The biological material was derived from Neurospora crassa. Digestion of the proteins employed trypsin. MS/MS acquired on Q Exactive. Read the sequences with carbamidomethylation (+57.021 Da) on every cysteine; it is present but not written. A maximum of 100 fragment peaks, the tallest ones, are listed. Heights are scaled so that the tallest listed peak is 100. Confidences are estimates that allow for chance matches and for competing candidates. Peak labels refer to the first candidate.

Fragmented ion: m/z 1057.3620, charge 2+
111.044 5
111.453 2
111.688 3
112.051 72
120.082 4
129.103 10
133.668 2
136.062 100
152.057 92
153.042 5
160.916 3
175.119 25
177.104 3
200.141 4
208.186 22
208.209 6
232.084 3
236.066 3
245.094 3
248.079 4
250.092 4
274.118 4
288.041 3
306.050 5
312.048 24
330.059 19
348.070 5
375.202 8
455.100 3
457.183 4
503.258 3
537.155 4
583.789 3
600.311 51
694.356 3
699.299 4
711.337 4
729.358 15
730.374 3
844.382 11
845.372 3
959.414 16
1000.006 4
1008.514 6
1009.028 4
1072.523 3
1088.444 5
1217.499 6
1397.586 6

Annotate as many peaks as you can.
y1 +R (175.119); y3 +AE (375.202); y4 +Q (503.258); y5 +P (600.311); y6 +E (729.358); y7 +D (844.382); y8 +D (959.414); y9 +E (1088.444); y10 +E (1217.499); y6-18 (711.337); y12-64 (1397.586); b3-98 (274.118); a2 (177.104); immonium F (120.082)

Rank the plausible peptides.
GFS[Phospho]NS[Phospho]PM[Oxidation]EEDDEPQAER
Est. probability: 0.99

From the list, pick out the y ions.
y1, y3, y4, y5, y6, y7, y8, y9 and y10.

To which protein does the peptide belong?
DnaJ family protein (NCU07414, Q7S1F9), residues 392 to 408.